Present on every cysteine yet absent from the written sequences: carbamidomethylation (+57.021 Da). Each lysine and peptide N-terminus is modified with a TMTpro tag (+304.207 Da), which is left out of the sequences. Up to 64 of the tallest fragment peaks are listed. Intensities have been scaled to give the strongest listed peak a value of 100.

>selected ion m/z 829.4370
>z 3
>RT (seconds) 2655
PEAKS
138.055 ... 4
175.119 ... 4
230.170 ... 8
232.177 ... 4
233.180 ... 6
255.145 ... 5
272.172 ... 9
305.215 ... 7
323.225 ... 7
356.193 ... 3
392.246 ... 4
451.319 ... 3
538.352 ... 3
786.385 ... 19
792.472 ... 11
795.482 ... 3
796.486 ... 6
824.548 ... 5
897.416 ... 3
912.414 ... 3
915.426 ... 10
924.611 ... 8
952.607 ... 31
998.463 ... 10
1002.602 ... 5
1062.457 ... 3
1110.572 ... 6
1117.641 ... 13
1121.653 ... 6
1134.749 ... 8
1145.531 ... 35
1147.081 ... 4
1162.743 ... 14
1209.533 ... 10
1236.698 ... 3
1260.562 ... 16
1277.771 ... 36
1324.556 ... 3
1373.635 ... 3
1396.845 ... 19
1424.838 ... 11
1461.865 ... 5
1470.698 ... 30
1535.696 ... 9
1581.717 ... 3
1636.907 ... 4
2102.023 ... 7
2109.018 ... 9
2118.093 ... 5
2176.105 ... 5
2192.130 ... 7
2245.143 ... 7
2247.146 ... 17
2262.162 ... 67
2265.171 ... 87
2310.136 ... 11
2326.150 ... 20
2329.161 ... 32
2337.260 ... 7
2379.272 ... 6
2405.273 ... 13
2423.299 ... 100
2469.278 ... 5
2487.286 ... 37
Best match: SKQPLDFM(ox)EGNQNTPR, almost certain, 99%
Modified residues: oxidation on M8; Molecular formula: C94[13C]14H174N26[15N]4O34S; Theoretical neutral mass: 2485.2881 Da; Precursor mass error: +0.4 ppm; Explained intensity: 36%; Cleavages seen: 10 of 15; From protein: Inactive phospholipase C-like protein 1 (Plcl1, Q62688); Protein positions: 226-241; Organism: Rattus norvegicus; Order not fixed by the main ion series: P4-L5, G10-T14
Assigned peaks:
m/z 1277.771: b6
m/z 1145.531: y10-CH4SO
m/z 952.607: b3
m/z 1470.698: y13-CH4SO
m/z 786.385: y7
m/z 1396.845: a7
m/z 1260.562: y11-CH4SO
m/z 1162.743: b5
m/z 1424.838: b7
m/z 1209.533: y10
m/z 915.426: y8
m/z 998.463: y9-CH4SO
m/z 272.172: y2
m/z 924.611: a3
m/z 1134.749: a5
m/z 305.215: intact tag
m/z 824.548: b2
m/z 255.145: y2-NH3
m/z 1636.907: b9-CH4SO
m/z 392.246: b1
m/z 175.119: y1
m/z 1324.556: y11
m/z 897.416: y8-H2O
m/z 1062.457: y9
m/z 1373.635: y12-CH4SO
m/z 356.193: y3-NH3

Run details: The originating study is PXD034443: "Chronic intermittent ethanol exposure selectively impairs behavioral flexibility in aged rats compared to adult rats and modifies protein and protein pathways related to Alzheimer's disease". The sample derives from Rattus norvegicus. Young adult (8 weeks) and aged (70 weeks) rats received ethanol or water by gavage every other day ten times, then were tested for spatial memory and behavioral flexibility. Hippocampal proteomes and phosphoproteomes were compared between ethanol- and water-treated rats within each age group using TMTpro multiplexing, with one plex per age group fractionated into many runs. Experimental condition: material: hippocampus; time: aged (70 weeks old at start); tmt mix: ethanol gavage and water gavage rats; fraction: 7. Digestion: trypsin. Instrument: Q Exactive HF.